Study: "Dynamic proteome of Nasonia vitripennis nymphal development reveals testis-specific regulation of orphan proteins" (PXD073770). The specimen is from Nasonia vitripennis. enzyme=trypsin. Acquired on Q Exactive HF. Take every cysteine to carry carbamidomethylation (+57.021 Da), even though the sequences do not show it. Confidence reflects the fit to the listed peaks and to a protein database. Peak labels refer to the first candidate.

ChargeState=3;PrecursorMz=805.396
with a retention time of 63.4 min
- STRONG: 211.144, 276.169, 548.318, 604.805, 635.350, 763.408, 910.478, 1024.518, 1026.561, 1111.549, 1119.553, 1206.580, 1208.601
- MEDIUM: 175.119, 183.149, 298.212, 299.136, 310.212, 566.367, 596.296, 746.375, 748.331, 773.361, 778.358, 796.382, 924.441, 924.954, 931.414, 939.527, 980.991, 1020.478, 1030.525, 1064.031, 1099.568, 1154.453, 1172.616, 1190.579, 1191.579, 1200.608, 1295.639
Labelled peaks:
y1	175.119
int(PL-CO)	183.149
int(PL)	211.144
b2	276.169
int(PSN)	299.136
int(PLV)	310.212
y4	548.318
y10-NH3++	596.296
y10++	604.805
y5	635.350
y6-NH3	746.375
y6	763.408
y7	910.478
y8	1024.518
y9	1111.549
b10	1119.553
y10-NH3	1191.579
b11	1206.580
y10	1208.601
y11	1295.639
Sequence: FKPLVSESCASPSNFQSPYLR
Reliability: confident
PTMs: only the fixed ones
Elemental formula: C108H164N28O33S
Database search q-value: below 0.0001
Measured neutral mass: 2413.166 Da
Order not fixed by the main ion series: F1-K2, P3-A10, P18-L20